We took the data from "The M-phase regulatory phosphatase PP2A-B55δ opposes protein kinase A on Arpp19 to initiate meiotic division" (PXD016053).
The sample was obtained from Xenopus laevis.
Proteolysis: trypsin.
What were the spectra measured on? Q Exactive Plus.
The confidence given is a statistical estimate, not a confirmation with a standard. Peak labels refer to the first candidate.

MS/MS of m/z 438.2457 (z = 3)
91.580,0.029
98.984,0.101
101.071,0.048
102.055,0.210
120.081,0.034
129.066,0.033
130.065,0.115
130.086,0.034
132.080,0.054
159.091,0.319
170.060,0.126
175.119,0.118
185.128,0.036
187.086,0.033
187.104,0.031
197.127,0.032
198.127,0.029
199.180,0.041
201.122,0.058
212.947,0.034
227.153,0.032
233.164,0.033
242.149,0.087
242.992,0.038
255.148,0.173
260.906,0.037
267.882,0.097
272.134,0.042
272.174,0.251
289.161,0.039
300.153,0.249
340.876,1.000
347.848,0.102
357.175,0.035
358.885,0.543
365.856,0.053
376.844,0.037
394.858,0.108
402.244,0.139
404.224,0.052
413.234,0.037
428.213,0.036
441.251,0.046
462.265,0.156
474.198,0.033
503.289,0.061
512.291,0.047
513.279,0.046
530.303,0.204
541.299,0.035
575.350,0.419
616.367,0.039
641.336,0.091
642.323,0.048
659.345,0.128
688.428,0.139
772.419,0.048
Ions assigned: {"175.119": "y1", "289.161": "y2", "402.244": "y3", "530.303": "y4", "659.345": "y5", "772.419": "y6", "185.128": "b2", "300.153": "b3", "413.234": "b4", "541.299": "b5", "272.134": "y2-NH3", "512.291": "y4-H2O", "513.279": "y4-NH3", "641.336": "y5-H2O", "642.323": "y5-NH3", "357.175": "internal DLQ", "428.213": "internal ADLQ", "101.071": "imm. Q", "102.055": "imm. E"}
Top candidate: LADLQIEQLNR
Match probability: 99%
Mods: none
Elemental formula: C56H97N17O19
Mass error: +0.5 ppm
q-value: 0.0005
Observed mass: 1311.715 Da
Order not shown by the fragments: L1-A2